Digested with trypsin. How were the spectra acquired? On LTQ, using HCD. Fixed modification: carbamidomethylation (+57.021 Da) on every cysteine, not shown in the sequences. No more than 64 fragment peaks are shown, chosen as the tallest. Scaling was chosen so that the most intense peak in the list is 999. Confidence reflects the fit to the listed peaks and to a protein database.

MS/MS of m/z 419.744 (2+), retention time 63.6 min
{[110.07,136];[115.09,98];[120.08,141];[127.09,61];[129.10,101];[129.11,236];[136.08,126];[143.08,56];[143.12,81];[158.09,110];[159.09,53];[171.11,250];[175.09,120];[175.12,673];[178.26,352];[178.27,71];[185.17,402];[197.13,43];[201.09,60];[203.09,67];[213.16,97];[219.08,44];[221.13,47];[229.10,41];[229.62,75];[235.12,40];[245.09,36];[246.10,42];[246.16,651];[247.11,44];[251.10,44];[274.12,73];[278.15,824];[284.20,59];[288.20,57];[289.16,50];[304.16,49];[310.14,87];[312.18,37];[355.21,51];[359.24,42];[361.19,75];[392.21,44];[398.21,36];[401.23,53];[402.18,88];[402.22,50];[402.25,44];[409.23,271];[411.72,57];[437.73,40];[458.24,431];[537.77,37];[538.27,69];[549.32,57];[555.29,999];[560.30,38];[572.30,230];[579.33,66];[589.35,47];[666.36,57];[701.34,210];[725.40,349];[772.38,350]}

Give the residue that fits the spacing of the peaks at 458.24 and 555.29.
The spacing comes out at 97.05. That corresponds to proline (P), residue mass 97.05.

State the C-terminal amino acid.
Arginine, i.e. R.

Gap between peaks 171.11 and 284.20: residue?
The interval measures 113.09 and matches leucine or isoleucine (L/I), residue mass 113.08.

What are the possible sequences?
{"IGLPPDAR": 0.99}

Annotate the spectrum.
a2 143.12
y1-NH3 158.09
b2 171.11
y1 175.12
y4++ 229.62
y2 246.16
y5++ 278.15
b3 284.20
int PPD 310.14
y3 361.19
y4 458.24
y5-NH3 538.27
y5 555.29
y7 725.40
Another precursor seems to contribute: IVAAMAEYPHR (3+), giving b2 213.16, y2 312.18, y3 409.23, y4 572.30, y5 701.34, y6 772.38